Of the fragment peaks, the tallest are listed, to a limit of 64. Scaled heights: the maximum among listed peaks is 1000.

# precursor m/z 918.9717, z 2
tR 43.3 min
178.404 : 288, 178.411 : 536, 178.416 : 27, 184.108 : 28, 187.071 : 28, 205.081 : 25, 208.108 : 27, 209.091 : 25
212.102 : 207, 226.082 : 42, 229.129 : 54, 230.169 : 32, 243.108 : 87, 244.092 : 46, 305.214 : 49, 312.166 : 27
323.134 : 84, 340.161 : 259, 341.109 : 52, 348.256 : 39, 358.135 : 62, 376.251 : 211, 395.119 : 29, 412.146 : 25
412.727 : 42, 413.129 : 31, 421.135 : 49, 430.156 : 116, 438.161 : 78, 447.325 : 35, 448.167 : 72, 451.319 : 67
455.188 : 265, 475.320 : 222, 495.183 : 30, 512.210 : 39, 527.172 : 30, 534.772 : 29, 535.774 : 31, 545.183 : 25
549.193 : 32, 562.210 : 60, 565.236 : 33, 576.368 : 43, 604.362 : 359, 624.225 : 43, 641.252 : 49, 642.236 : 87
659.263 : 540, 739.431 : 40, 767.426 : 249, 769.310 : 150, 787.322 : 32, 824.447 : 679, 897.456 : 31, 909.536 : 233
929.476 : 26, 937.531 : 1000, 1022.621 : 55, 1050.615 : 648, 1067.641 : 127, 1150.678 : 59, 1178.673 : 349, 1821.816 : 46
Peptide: (tmtpro)-AVEYGLIQPNQDGE (99%)
Modified residues: a TMTpro tag on the N-terminus
Precursor mass error: +3.4 ppm
Explained intensity: 77%
Bonds covered: 11 of 13
Protein's organism: Homo sapiens
Precursor neutral mass: 1835.929 Da
Order not shown by the fragments: Q11-D12, G13-E14
Fragment assignments:
205.081 y2
448.167 y4
562.210 y5
659.263 y6
787.322 y7
376.251 b1
475.320 b2
604.362 b3
767.426 b4
824.447 b5
937.531 b6
1050.615 b7
1178.673 b8
187.071 y2-H2O
430.156 y4-H2O
545.183 y5-NH3
641.252 y6-H2O
642.236 y6-NH3
769.310 y7-H2O
348.256 a1
447.325 a2
576.368 a3
739.431 a4
909.536 a6
1022.621 a7
1150.678 a8
184.108 internal PN-CO
212.102 internal PN
243.108 internal NQ
244.092 internal QD
340.161 internal QPN
358.135 internal NQD
455.188 internal PNQD
512.210 internal PNQDG
305.214 cleaved tag

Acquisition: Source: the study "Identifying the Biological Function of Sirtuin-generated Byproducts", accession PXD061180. Material from Homo sapiens was analysed. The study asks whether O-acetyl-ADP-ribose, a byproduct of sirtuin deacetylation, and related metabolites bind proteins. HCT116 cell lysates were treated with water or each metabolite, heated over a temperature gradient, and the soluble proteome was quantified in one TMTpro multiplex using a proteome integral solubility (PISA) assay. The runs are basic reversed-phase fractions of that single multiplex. Recorded for this sample: strain: HCT116; material: cell lysate; extract: soluble fraction after 48-58 °C heat gradient; multiplexed treatments: water control, O-acetyl-ADP-ribose, ADP-ribose, nicotinamide, NAD, AMP (1 mM each). The protein sample was treated with trypsin for digestion. Run on Orbitrap Fusion Lumos, fragmented with HCD.